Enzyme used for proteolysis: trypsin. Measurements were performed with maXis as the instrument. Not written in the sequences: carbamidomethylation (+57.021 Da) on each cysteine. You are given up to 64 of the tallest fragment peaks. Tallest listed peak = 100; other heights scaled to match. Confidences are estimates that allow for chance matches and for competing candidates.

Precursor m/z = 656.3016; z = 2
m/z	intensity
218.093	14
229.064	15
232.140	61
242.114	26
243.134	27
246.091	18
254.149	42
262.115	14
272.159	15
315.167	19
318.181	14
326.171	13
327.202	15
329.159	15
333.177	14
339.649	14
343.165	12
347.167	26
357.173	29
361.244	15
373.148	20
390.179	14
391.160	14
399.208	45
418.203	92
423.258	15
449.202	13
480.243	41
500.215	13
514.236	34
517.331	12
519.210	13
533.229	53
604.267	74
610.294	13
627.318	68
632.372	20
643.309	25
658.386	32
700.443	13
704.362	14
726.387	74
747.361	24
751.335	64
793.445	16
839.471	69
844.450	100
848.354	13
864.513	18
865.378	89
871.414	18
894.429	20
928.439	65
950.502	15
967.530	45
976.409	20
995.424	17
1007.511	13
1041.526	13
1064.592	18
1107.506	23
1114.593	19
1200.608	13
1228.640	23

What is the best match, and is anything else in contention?
GFLENFADAN(+0.98)GR (99%)

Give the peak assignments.
232.14 [y2], 347.17 [y3], 418.20 [y4], 533.23 [y5], 604.27 [y6], 751.34 [y7], 865.38 [y8], 1107.51 [y10], 318.18 [b3], 848.35 [y8-NH3], 976.41 [y9-H2O], 357.17 [internal LEN], 373.15 [internal ENF-H2O], 391.16 [internal ENF]

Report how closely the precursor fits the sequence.
Expected m/z 656.3018; deviation -0.4 ppm.